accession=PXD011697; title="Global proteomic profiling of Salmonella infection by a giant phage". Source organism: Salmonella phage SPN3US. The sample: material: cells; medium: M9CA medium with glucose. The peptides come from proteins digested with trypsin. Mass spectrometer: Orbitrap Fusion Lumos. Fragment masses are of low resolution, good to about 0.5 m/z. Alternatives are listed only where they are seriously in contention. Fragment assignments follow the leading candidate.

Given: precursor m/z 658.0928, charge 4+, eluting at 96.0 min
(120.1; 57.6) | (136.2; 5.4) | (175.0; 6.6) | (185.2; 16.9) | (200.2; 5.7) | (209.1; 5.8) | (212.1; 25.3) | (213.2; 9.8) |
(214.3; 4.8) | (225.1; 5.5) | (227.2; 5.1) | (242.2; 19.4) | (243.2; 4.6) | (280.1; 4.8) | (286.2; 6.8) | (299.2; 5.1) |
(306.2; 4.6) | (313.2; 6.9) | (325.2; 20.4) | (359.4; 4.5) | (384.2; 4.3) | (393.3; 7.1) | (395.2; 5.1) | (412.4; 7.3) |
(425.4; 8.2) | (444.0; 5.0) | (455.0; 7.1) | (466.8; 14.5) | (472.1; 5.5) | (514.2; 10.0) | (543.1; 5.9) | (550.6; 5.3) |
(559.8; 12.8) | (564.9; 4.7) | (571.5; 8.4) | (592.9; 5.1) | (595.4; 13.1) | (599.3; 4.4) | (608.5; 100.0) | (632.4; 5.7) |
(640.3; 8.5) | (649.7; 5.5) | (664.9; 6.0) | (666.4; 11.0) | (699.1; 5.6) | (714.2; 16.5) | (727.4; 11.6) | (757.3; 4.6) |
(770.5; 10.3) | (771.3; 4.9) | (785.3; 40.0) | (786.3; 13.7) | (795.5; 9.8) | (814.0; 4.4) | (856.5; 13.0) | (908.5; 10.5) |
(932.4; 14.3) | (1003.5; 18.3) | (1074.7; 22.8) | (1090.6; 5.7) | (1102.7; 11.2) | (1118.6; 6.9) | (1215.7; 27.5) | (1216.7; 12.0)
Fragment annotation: 175.0 is y1 | 425.4 is y3 | 595.4 is y5 | 666.4 is y6 | 795.5 is y7 | 908.5 is y8 | 455.0 is y8²⁺ | 559.8 is y10²⁺ | 1215.7 is y11 | 608.5 is y11²⁺ | 664.9 is y12²⁺ | 770.5 is y14²⁺ | 514.2 is y14³⁺ | 814.0 is y15²⁺ | 209.1 is b2 | 280.1 is b3 | 395.2 is b4 | 599.3 is b6 | 714.2 is b7 | 785.3 is b8 | 393.3 is b8²⁺ | 932.4 is b9 | 466.8 is b9²⁺ | 1090.6 is b11 | 1003.5 is b10 or y9-H2O | 120.1 is immonium F | 786.3 is b8 13C | 1216.7 is y11 13C
Peptide call: AHADGFDAFASPNLPPLLEAGIHIR, confident
Precursor error: -1.1 ppm | Matched intensity: 60% | Residues the ladder does not order: A1-H2, G5-F6, P12-N13, P16-L17, G21-I22, H23-I24